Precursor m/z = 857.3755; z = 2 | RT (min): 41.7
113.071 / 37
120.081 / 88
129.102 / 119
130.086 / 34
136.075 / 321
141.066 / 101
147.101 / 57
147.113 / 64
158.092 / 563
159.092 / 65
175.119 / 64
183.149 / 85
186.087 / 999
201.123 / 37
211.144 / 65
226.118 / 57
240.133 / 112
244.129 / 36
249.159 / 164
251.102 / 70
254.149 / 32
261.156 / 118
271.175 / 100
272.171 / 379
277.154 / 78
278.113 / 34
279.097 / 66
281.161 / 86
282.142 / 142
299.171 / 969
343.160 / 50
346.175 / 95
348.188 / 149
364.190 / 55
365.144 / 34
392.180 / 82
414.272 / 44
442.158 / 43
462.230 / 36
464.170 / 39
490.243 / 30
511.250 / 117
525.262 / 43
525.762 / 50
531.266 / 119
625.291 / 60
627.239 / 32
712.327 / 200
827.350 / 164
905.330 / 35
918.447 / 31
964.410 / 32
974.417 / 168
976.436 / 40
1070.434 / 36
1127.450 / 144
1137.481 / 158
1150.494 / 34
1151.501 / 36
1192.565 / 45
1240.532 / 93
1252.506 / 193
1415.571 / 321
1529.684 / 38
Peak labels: 147.11 is y1+; 261.16 is y2+; 348.19 is y3+; 511.25 is y4+; 625.29 is y5+; 712.33 is y6+; 827.35 is y7+; 974.42 is y8+; 1137.48 is y9+; 1252.51 is y10+; 1415.57 is y11+; 186.09 is b2+; 299.17 is b3+; 462.23 is b4+; 129.10 is y1-H2O+; 130.09 is y1-NH3+; 244.13 is y2-NH3+; 281.16 is b3-H2O+; 282.14 is b3-NH3+; 158.09 is a2+; 271.18 is a3+; 249.16 is internal IY-CO; 251.10 is internal YS; 277.15 is internal IY; 278.11 is internal NY; 279.10 is internal YD; 365.14 is internal SNY; 392.18 is internal IYD; 442.16 is internal YDY; 120.08 is F immonium; 136.08 is Y immonium
Best match: NAIYDYFDSNYSNK
Chance of being right: 99%
Molecular formula: C77H104N18O27
Theoretical neutral mass: 1712.7318 Da
Share of listed intensity explained: 72%
Neutral mass: 1712.736 Da

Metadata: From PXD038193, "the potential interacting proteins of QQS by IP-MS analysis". Organism of origin: Arabidopsis thaliana. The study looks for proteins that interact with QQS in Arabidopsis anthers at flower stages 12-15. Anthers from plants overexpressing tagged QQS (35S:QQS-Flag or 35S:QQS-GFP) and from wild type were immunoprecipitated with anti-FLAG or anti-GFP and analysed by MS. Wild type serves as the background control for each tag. Sample conditions: material: anthers; time: flower stage 12-15; genotype: QQS overexpression (35S:QQS-GFP); extract: anti-GFP immunoprecipitation. Enzymatic digestion was performed using trypsin. These are HCD spectra acquired on LTQ.